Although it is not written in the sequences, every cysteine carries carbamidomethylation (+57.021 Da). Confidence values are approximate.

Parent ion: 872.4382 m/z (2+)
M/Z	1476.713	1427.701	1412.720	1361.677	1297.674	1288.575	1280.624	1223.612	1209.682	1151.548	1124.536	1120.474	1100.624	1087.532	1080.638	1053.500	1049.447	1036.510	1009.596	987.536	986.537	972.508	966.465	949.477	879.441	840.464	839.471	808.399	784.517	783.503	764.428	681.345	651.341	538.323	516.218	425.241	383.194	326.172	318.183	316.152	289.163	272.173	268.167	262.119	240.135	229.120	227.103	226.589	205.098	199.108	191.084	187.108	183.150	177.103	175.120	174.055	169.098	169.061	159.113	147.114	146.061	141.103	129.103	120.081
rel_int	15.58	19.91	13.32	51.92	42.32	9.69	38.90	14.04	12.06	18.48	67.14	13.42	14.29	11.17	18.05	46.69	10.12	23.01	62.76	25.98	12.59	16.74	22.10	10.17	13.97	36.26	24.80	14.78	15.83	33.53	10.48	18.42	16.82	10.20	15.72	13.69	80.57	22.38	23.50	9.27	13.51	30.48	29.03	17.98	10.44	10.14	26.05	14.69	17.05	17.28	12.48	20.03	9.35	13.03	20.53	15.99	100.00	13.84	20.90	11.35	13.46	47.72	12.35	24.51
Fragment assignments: 141.103 a2, 169.098 b2, 175.120 y1, 268.167 b3, 272.173 y2, 316.152 LDS internal, 326.172 DPL internal, 383.194 b4, 425.241 VDPL internal, 681.345 y12++, 949.477 y8, 972.508 y9-CH4SO, 1036.510 y9, 1151.548 y10, 1297.674 y12-CH4SO, 1361.677 y12, 1476.713 y13
Rank 1: PAVDPLDSTSTM(ox)LQPR
Confidence: 0.99
Could also be: nothing close
PTMs: oxidation on M12
Calculated monoisotopic mass: 1742.8509 Da
Bonds covered: 8 of 15
Protein match: ATP synthase subunit beta, chloroplastic (atpB, P19366)
Protein positions: 363-378
Protein's organism: Arabidopsis thaliana
Measured neutral mass: 1742.862 Da

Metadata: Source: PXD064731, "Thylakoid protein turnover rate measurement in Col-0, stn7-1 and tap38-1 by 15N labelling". Sample: Arabidopsis thaliana. Conditions of this sample: strain: Col-0; genotype: wild type; treatment: 15N metabolic labelling. Proteolysis was carried out with trypsin. Data were collected with HCD fragmentation on Orbitrap Exploris 240.